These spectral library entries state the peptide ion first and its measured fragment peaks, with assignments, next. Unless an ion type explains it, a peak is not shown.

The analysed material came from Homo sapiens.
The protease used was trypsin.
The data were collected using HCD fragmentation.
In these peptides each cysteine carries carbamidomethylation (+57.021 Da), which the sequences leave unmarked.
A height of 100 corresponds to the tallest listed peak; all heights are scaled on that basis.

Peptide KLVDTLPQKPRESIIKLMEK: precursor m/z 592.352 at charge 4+
187.1434|14 [int TL-CO]
215.1377|16 [int TL]
226.1170|21 [int PQ]
257.1601|13 [int QK]
258.1434|27 [y2-H2O+]
316.1479|13 [int VDT]
407.1945|21 [y3+]
520.2784|19 [y4+]
557.3282|20 [b5+]
566.3284|33 [y14+++]
648.3721|13 [y5+]
670.4121|20 [b6+]
672.3883|24 [y11++]
736.4352|16 [y12++]
800.4626|14 [y13++]
848.9888|100 [y14++]
956.0566|14 [y16++]
1013.5670|15 [y17++]
Reliability: 99%